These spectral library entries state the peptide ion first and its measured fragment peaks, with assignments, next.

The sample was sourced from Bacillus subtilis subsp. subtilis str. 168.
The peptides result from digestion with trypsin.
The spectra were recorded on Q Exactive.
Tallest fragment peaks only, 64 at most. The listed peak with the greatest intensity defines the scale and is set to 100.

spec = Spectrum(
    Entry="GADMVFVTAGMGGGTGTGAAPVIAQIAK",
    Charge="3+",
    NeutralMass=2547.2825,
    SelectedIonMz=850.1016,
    mzs=[104.053, 120.081, 129.066, 129.102, 147.113, 159.077, 169.134, 197.129, 200.104, 203.122, 218.150, 219.150, 230.114, 244.093, 247.075, 247.144, 298.140, 299.136, 310.212, 313.187, 330.181, 331.233, 343.161, 346.140, 372.160, 375.133, 378.185, 381.250, 391.160, 398.203, 428.197, 429.180, 446.208, 459.293, 472.221, 474.202, 490.228, 509.309, 514.209, 530.331, 576.250, 580.350, 593.275, 603.262, 612.275, 621.271, 622.392, 643.417, 672.278, 693.438, 720.338, 729.299, 742.482, 775.345, 800.328, 839.536, 910.572, 981.615, 1038.634, 1139.683, 1196.703, 1468.821, 1638.870, 1810.940],
    intensities=[4, 5, 4, 4, 5, 3, 9, 9, 3, 4, 7, 4, 7, 25, 4, 5, 6, 20, 5, 5, 3, 5, 6, 11, 3, 14, 4, 4, 3, 8, 3, 7, 10, 7, 4, 19, 4, 10, 3, 14, 3, 3, 3, 3, 3, 12, 6, 15, 3, 3, 8, 3, 4, 3, 3, 100, 24, 7, 24, 7, 11, 3, 3, 3],
    assignment=["M immonium", "F immonium", "b2", "y1-H2O", "y1", "int. GT", "int. PV-CO", "int. PV", "int. AQ", "", "y2", "int. VF-CO", "int. TAG", "b3", "int. DM", "int. VF", "", "", "int. PVI", "int. IAQ", "", "y3", "", "", "", "b4", "int. MVF", "int. APVI", "", "", "", "", "a5", "y4", "", "b5", "", "int. PVIAQ", "", "y5", "", "", "a6", "b6-H2O", "", "b6", "int. PVIAQI", "y6", "", "", "b7", "", "y7", "", "", "y8", "y9", "y10", "y11", "y12", "y13", "y17", "y19-H2O", "y21-H2O"]
)
Probability: 0.99